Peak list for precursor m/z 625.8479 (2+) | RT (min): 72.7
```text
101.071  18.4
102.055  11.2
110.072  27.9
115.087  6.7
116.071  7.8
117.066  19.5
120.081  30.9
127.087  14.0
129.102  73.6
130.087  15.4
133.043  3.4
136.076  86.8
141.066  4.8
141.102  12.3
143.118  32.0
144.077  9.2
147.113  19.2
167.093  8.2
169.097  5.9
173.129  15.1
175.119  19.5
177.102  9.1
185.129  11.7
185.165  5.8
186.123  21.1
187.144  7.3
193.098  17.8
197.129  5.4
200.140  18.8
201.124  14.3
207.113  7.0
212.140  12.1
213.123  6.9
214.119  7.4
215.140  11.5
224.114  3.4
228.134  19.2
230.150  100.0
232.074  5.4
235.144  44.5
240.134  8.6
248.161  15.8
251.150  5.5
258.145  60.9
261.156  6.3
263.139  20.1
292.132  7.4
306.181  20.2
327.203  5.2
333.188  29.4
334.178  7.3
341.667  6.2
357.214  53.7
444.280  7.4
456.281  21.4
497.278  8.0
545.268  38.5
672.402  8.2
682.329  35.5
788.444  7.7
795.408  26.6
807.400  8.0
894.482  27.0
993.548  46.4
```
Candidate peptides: {"(+57.02)-SIVVIHPDTGR": "65%"}
Matched peaks: imm H = 110.07, a1 = 117.07, y1 = 175.12, a2 = 230.15, b2-H2O = 240.13, int. IH = 251.15, b2 = 258.15, y3 = 333.19, y6++ = 341.67, b3 = 357.21, b4 = 456.28, y9++ = 497.28, y5 = 545.27, y6 = 682.33, y7 = 795.41, y8 = 894.48, y9 = 993.55

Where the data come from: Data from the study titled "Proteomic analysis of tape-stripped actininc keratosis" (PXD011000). Sampled organism(s): Homo sapiens. Sample details: material: skin stratum corneum (tape strip); clinical group: actinic keratosis lesion. The protease used was trypsin. Data were collected with HCD fragmentation on Q Exactive.